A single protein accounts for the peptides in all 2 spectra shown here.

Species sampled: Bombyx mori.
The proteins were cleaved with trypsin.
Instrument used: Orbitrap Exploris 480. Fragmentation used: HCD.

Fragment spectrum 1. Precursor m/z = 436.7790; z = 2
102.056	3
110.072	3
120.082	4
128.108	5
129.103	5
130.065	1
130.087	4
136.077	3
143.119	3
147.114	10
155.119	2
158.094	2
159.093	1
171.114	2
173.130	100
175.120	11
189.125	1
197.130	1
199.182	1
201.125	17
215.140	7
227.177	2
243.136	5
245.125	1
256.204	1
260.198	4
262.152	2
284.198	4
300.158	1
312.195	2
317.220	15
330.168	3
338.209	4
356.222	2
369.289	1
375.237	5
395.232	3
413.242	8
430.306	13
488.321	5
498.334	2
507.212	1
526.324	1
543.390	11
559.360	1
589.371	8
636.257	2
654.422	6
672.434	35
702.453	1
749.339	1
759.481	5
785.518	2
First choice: SLEILGIK
Conf.: very strong, 99%
Peaks accounted for:
- 147.114: y1
- 260.198: y2
- 317.220: y3
- 430.306: y4
- 543.390: y5
- 672.434: y6
- 785.518: y7
- 201.125: b2
- 330.168: b3
- 129.103: y1-H2O
- 130.087: y1-NH3
- 654.422: y6-H2O
- 173.130: a2
- 143.119: int. LG-CO
- 171.114: int. LG
- 199.182: int. IL-CO
- 215.140: int. LE-CO
- 227.177: int. IL
- 243.136: int. LE
- 284.198: int. ILG
- 338.209: int. LEI-H2O
- 356.222: int. LEI
- 413.242: int. EILG
- 102.056: imm. E

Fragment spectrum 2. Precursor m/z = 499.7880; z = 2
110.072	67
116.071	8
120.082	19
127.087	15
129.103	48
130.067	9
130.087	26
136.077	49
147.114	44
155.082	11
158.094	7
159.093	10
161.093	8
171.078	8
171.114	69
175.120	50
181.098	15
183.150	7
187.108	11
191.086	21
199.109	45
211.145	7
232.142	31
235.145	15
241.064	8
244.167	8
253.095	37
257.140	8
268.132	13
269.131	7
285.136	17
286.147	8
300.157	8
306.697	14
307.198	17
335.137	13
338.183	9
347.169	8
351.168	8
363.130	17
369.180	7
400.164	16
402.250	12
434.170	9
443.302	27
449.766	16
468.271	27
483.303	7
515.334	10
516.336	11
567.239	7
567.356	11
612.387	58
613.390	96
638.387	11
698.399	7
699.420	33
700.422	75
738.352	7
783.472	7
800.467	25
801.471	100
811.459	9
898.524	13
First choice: TPTSPIVQR
Conf.: very strong, 99%
Peaks accounted for:
- 175.120: y1
- 402.250: y3
- 515.334: y4
- 612.387: y5
- 306.697: y5^2
- 699.420: y6
- 800.467: y7
- 199.109: b2
- 300.157: b3
- 158.094: y1-NH3
- 181.098: b2-H2O
- 369.180: b4-H2O
- 171.114: a2

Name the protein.
Probable arginine--tRNA ligase, cytoplasmic (101737924, A0A8R1WK71).

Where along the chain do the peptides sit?
TPTSPIVQR (169-177), SLEILGIK (671-678).

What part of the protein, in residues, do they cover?
Sequence coverage: 17/683 residues, 2%.